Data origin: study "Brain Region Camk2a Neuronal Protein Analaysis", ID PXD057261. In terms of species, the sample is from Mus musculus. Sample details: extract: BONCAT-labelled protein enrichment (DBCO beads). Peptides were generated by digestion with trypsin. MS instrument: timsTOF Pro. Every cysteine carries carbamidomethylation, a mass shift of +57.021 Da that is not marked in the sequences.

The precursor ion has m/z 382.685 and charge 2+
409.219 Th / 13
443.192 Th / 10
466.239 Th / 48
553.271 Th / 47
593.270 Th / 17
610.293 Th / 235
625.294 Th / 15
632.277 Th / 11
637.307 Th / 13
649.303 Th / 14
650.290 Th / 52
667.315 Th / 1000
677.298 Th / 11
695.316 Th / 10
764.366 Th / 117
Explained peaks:
- 409.219: y3
- 466.239: y4
- 553.271: y5
- 610.293: y6
- 667.315: y7
- 443.192: b6
- 593.270: y6-NH3
- 649.303: y7-H2O
- 650.290: y7-NH3
- 764.366: prec
Leading candidate: PGGSGSFR
Match probability: 0.99
Close rivals: none in contention
Formula: C32H49N11O11
Share of listed intensity explained: 96%
Bonds covered: 6 of 7
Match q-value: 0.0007
Protein: Alpha-internexin (Ina, P46660)
Position in protein: 32-39
Cleavage: one end was not made by the enzyme